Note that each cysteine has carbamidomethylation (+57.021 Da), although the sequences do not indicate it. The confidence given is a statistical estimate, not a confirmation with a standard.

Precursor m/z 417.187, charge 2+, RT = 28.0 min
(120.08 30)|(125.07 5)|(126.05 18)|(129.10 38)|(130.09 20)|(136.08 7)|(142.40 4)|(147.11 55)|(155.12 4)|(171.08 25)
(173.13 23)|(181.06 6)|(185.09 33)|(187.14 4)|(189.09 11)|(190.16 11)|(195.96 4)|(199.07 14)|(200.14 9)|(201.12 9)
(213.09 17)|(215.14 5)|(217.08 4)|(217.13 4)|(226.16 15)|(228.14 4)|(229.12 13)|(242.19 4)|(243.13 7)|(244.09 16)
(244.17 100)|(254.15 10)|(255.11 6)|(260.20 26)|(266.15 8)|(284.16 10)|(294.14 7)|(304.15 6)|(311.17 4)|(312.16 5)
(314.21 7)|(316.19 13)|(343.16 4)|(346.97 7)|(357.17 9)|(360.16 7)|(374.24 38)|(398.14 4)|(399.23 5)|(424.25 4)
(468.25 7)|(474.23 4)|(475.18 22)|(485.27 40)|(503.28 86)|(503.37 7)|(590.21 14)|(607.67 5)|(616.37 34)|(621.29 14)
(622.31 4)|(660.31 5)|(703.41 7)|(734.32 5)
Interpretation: DPFDDPK, 95%
Share of listed intensity explained: 39%; Cleavages seen: 5 of 6; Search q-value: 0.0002; From protein: alkaline phosphatase (AO090012000725, Q2UC62); Observed mass: 832.359 Da
Peak assignments:
(120.08 30) <immonium F>|(125.07 5) <n/a>|(126.05 18) <n/a>|(129.10 38) <y1-H2O>|(130.09 20) <y1-NH3>|(136.08 7) <n/a>|(142.40 4) <n/a>|(147.11 55) <y1>|(155.12 4) <n/a>|(171.08 25) <n/a>
(173.13 23) <n/a>|(181.06 6) <n/a>|(185.09 33) <a2>|(187.14 4) <n/a>|(189.09 11) <n/a>|(190.16 11) <n/a>|(195.96 4) <n/a>|(199.07 14) <n/a>|(200.14 9) <n/a>|(201.12 9) <n/a>
(213.09 17) <b2>|(215.14 5) <n/a>|(217.08 4) <n/a>|(217.13 4) <n/a>|(226.16 15) <y2-H2O>|(228.14 4) <n/a>|(229.12 13) <n/a>|(242.19 4) <n/a>|(243.13 7) <n/a>|(244.09 16) <n/a>
(244.17 100) <y2>|(254.15 10) <n/a>|(255.11 6) <n/a>|(260.20 26) <n/a>|(266.15 8) <n/a>|(284.16 10) <n/a>|(294.14 7) <n/a>|(304.15 6) <n/a>|(311.17 4) <n/a>|(312.16 5) <n/a>
(314.21 7) <n/a>|(316.19 13) <n/a>|(343.16 4) <n/a>|(346.97 7) <n/a>|(357.17 9) <n/a>|(360.16 7) <b3>|(374.24 38) <n/a>|(398.14 4) <n/a>|(399.23 5) <n/a>|(424.25 4) <n/a>
(468.25 7) <n/a>|(474.23 4) <y4>|(475.18 22) <b4>|(485.27 40) <n/a>|(503.28 86) <n/a>|(503.37 7) <n/a>|(590.21 14) <b5>|(607.67 5) <n/a>|(616.37 34) <n/a>|(621.29 14) <y5>
(622.31 4) <n/a>|(660.31 5) <n/a>|(703.41 7) <n/a>|(734.32 5) <n/a>

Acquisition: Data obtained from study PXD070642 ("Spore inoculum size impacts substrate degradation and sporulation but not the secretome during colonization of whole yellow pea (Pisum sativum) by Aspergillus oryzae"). The study's record names Lathyrus oleraceus and Aspergillus oryzae RIB40. The sample was digested using trypsin. Instrument for these spectra: Orbitrap Exploris 480.